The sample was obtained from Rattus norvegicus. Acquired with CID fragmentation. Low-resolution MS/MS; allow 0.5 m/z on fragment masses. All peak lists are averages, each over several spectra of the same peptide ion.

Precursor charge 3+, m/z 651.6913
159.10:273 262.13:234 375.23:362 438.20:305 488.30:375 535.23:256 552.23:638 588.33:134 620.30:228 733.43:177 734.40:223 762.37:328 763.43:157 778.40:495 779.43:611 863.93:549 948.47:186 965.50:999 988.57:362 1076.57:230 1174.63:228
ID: LLPPQDNPLWQYLLSR
ID confidence: strong
Backbone bonds with an ion: 8 of 15
Stretches of unproven order: P3-N7, Q11-Y12, S15-R16
Ions assigned: 159.10: imm(W), 262.13: y2+, 375.23: y3+, 438.20: b8++, 488.30: y4+, 733.43: b12++, 762.37: y6-NH3+, 763.43: y6-NH3+ M+1, 778.40: b7+, 779.43: y6+, 863.93: y14++, 948.47: y7-NH3+, 965.50: y7+, 988.57: b9+, 1174.63: b10+